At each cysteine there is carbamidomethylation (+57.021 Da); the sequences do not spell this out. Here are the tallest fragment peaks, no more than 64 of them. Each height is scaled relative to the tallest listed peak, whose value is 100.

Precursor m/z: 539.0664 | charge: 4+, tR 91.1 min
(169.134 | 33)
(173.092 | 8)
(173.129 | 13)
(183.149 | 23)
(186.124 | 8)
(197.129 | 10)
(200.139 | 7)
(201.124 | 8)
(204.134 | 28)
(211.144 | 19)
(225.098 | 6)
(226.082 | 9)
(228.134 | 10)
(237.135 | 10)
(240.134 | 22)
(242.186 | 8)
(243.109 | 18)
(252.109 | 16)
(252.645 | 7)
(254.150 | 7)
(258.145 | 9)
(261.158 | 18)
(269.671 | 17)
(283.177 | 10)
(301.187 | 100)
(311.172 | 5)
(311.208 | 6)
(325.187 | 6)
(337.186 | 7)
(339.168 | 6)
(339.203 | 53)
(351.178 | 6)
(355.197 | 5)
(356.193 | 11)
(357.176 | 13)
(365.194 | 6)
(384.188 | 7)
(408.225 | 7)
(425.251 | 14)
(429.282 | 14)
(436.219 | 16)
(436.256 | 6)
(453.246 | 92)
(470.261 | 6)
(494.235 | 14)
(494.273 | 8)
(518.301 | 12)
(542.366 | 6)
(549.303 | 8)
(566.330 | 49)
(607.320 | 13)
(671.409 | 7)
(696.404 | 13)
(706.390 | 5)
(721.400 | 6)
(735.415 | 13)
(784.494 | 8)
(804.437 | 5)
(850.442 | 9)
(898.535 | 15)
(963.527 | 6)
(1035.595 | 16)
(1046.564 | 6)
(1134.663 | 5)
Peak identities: 204.134: y(2)+ +GK; 301.187: y(3)+ +P; 429.282: y(4)+ +K; 542.366: y(5)+ +L; 671.409: y(6)+ +E; 784.494: y(7)+ +I; 898.535: y(8)+ +N; 1035.595: y(9)+ +H; 518.301: y(9)++; 1134.663: y(10)+ +V; 696.404: y(13)++ +GTV; 211.144: b(2)+ +PL; 339.203: b(3)+ +Q; 453.246: b(4)+ +N; 566.330: b(5)+ +I; 186.124: y(2)-H2O+; 283.177: y(3)-H2O+; 436.219: b(4)-NH3+; 549.303: b(5)-NH3+; 183.149: a(2)+; 311.208: a(3)+; 425.251: a(4)+; 169.134: PV-CO internal; 173.129: TV-CO internal; 197.129: PV internal; 200.139: NI-CO internal; 201.124: TV internal; 228.134: NI internal; 237.135: VH internal; 240.134: VGT-H2O internal; 242.186: LK internal; 243.109: QN internal; 252.109: HN internal; 254.150: PVG internal; 258.145: VGT internal; 325.187: NIP internal; 339.168: NIE-H2O internal; 351.178: VHN internal; 355.197: PVGT internal; 356.193: LQN internal; 357.176: NIE internal; 365.194: HNI internal; 470.261: NIEL internal; 494.235: HNIE internal
Plausible peptides:
1. PLQNIPVGTVVHNIELKPGK, very high
Mods: none; Calculated monoisotopic mass: 2152.2368 Da; Error: -0.2 ppm; Explained intensity: 82%; Backbone bonds with an ion: 14 of 19; Measured neutral mass: 2152.236 Da; Cleavage: one end was not made by the enzyme; Order taken from the database: P1-L2, P6-V7, G8-V10, G19-K20

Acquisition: The biological source of the sample is Staphylococcus aureus. Recorded for this sample: strain: SA191REV (sequence type 239); material: cells; medium: LB. The digesting enzyme was trypsin. MS instrument: Q Exactive HF.